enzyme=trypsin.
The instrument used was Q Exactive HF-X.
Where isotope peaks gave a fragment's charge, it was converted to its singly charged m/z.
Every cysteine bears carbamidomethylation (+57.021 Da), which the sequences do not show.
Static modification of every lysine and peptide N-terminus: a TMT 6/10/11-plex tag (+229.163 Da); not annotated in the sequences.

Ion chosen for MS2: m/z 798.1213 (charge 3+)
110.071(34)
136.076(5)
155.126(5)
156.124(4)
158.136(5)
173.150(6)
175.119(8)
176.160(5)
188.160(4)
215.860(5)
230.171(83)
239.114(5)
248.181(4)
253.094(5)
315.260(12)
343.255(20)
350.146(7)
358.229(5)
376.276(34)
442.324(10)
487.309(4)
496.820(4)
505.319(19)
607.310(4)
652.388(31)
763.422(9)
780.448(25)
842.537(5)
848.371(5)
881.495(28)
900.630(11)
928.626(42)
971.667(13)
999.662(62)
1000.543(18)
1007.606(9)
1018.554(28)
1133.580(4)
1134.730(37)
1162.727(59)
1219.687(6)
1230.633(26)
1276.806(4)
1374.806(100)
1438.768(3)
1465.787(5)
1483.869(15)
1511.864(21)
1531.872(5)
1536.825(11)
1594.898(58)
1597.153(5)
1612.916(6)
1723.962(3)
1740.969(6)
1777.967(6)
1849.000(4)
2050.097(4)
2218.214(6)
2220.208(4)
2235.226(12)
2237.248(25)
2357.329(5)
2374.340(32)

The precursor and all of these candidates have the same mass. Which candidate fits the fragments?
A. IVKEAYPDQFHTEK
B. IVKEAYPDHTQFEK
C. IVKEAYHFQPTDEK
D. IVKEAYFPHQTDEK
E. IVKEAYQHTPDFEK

Answer B: IVKEAYPDHTQFEK. The b and y ion matches total 12 for A, 18 for B, 9 for C, 9 for D and 11 for E.

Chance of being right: 99%
Peak identities: imm H 110.071; imm Y 136.076; tag ion 230.171; internal HT 239.114; internal DH 253.094; a1 315.260; b1 343.255; internal PDH 350.146; y1 376.276; b2 442.324; y2-H2O 487.309; y2 505.319; y8-NH3++ 607.310; y3 652.388; y4-NH3 763.422; y4 780.448; y5 881.495; a4 900.630; b4 928.626; a5 971.667; b5 999.662; y6-H2O 1000.543; y6 1018.554; y7 1133.580; a6 1134.730; b6 1162.727; y8 1230.633; b8 1374.806; a9 1483.869; b9 1511.864; b10-H2O 1594.898; b10 1612.916; b11 1740.969; y13 2050.097